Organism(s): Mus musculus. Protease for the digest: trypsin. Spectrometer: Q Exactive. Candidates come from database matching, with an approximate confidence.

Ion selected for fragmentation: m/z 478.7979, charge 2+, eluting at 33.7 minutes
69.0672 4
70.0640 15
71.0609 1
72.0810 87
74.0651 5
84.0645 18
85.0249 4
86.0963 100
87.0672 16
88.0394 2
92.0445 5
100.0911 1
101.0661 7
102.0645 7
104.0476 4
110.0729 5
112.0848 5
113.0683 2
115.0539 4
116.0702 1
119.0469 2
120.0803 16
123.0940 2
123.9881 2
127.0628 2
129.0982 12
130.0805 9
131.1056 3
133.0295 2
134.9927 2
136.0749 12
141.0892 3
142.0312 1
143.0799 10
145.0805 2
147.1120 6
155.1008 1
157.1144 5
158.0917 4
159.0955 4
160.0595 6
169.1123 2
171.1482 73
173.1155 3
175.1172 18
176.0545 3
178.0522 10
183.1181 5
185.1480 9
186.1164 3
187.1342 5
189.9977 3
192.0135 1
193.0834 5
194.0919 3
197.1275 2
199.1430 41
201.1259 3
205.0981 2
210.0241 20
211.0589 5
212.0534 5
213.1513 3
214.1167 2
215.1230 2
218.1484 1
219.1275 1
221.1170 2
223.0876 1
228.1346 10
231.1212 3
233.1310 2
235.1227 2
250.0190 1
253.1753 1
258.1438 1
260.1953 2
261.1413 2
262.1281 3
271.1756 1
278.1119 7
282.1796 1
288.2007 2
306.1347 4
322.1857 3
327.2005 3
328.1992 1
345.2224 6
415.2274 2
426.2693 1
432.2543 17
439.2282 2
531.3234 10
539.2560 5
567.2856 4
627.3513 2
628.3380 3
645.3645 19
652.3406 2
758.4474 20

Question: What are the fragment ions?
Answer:
175.1172: y(1) +R
288.2007: y(2) +L
345.2224: y(3) +G
432.2543: y(4) +S
531.3234: y(5) +V
645.3645: y(6) +N
758.4474: y(7) +I
199.1430: b(2) +VV
426.2693: b(4) +IN
158.0917: y(1)-NH3
271.1756: y(2)-NH3
328.1992: y(3)-NH3
415.2274: y(4)-NH3
627.3513: y(6)-H2O
628.3380: y(6)-NH3
171.1482: a(2)
214.1167: int(NV)
228.1346: int(IN)
258.1438: int(SGL)
327.2005: int(VIN)
72.0810: imm. V
86.0963: imm. L/I
112.0848: imm. R-NH3

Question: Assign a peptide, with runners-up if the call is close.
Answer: VVINVSGLR, secure

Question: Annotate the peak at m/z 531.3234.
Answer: m/z 531.3234 represents y(5), namely the last 5 residues (VSGLR), charge 1+.